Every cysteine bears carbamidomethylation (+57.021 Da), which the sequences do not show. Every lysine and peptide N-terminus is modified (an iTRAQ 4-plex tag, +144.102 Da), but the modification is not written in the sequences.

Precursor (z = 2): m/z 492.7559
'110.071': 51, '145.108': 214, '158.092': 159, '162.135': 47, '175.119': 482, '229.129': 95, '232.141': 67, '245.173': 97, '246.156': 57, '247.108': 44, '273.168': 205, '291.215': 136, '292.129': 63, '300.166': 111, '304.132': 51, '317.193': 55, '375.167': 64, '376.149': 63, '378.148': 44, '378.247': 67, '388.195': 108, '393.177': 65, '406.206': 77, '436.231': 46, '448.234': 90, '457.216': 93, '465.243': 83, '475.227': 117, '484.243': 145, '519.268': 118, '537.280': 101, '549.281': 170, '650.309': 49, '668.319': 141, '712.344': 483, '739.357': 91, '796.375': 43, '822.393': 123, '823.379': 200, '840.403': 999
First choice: QYTMAAR, probability 99%
Error: -0.8 ppm; Explained intensity: 55%; Backbone bonds with an ion: 6 of 6; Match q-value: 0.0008; Observed mass: 983.497 Da; Termini: one end was not made by the enzyme; Residues whose order the peaks leave open: none
Peak annotations:
145.108  intact tag
158.092  y1-NH3
175.119  y1
229.129  y2-NH3
245.173  a1
246.156  y2
273.168  b1
300.166  y3-NH3
304.132  internal-TMA
317.193  y3
375.167  internal-TMAA
436.231  b2
448.234  y4
484.243  p-NH3++
519.268  b3-H2O
537.280  b3
549.281  y5
650.309  b4-H2O
668.319  b4
712.344  y6
739.357  b5

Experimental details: Taxon: Mus musculus. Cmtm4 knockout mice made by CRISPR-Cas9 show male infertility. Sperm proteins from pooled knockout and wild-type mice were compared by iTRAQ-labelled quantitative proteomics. Recorded for this sample: material: sperm; itraq mix: Cmtm4 knockout and wild type. Peptides were generated by digestion with trypsin. What were the spectra measured on? Q Exactive.